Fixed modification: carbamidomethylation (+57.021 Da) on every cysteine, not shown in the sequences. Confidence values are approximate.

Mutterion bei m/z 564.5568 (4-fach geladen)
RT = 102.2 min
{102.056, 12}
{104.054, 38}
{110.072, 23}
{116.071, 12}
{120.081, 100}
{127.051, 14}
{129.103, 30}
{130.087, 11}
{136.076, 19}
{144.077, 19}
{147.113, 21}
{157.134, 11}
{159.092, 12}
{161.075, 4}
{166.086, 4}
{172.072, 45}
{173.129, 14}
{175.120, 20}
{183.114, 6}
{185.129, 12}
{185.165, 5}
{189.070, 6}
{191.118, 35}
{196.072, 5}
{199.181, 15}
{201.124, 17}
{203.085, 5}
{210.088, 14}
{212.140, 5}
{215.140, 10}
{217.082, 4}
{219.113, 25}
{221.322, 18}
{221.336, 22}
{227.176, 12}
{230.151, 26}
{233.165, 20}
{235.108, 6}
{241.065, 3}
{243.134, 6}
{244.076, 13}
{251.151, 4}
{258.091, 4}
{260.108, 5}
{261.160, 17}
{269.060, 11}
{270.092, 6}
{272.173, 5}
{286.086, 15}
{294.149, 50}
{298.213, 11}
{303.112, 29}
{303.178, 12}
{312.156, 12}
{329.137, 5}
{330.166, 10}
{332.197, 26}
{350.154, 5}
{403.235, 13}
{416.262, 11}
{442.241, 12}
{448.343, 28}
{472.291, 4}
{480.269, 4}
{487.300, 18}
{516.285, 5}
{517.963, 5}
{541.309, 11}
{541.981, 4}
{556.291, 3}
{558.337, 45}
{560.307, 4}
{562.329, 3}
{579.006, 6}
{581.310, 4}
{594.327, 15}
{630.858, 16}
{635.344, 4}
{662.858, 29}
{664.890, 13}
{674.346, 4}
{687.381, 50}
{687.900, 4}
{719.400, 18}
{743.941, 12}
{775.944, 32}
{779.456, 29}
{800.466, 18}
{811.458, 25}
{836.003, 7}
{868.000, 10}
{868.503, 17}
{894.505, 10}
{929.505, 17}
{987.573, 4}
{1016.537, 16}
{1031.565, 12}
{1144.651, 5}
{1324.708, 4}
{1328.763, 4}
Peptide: NGMAFLAIIHALRPDLIDM[Oxidation]K 99%
Modifications: oxidation on M19 | Molecular formula: C101H167N27O27S2 | Calculated monoisotopic mass: 2254.1966 Da | Matched intensity: 46% | Cleavages seen: 11 of 19 | Source protein: Nesprin-2 (SYNE2, Q8WXH0) | Position in protein: 212-231 | Taxon: Homo sapiens
Fragment assignments:
104.05 → imm(M)
110.07 → imm(H)
120.08 → imm(F)
129.10 → y1-H2O
130.09 → y1-NH3
144.08 → a2
147.11 → y1
172.07 → b2
230.15 → y2-CH4SO
260.11 → internal-GMA
286.09 → b3-NH3
294.15 → y2
298.21 → internal-LAI
303.11 → b3
332.20 → internal-AFL
350.15 → internal-MAF
403.24 → internal-AFLA
442.24 → y11 3+
541.31 → y14 3+
562.33 → y10-CH4SO 2+
579.01 → y15 3+
594.33 → y10 2+
630.86 → y11-CH4SO 2+
635.34 → y5
662.86 → y11 2+
719.40 → y12 2+
743.94 → y13-CH4SO 2+
775.94 → y13 2+
811.46 → y14 2+
836.00 → y15-CH4SO 2+
868.00 → y15 2+
868.50 → y15 2+ isotope
1324.71 → y11

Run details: The sample was prepared from Homo sapiens. The digestion used trypsin. MS2 fragmentation method: HCD.